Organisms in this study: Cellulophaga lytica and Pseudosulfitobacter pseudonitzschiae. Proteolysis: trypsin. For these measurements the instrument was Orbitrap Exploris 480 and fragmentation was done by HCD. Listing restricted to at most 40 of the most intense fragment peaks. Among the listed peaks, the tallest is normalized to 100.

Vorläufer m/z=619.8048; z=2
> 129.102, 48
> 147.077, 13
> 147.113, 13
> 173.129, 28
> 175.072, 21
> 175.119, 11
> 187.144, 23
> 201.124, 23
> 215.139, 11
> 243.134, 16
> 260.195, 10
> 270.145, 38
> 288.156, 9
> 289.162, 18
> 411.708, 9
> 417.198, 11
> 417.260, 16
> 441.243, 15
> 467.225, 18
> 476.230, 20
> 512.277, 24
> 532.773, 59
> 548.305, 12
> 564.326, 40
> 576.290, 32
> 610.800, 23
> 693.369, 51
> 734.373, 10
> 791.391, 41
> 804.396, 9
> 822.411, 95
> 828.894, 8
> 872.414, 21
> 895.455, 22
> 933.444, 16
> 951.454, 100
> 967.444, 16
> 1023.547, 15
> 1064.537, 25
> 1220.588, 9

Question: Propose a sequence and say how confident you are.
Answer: SSLEEEFKNR
Probability correct: 99%
Close rivals: none in contention

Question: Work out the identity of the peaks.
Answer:
951.454 y7+
822.411 y6+
532.773 y8++
693.369 y5+
564.326 y4+
270.145 b3-H2O+
576.290 y9++
1064.537 y8+
610.800 precursor-H2O++
175.072 b2+
476.230 y7++
467.225 y7-H2O++
289.162 y2+
933.444 y7-H2O+
417.260 y3+
243.134 internal LE
147.077 a2+
215.139 internal LE-CO
175.119 y1+
417.198 b4+
804.396 y6-H2O+
411.708 y6++
288.156 b3+
Probably mixed in: ISIEGHTDNVGDASSNLK (3+, m/z 619.64): y1+ 147.113, b2+ 201.124, y2+ 260.195, y5+ 548.305, y7+ 734.373, y8+ 791.391, b9+ 967.444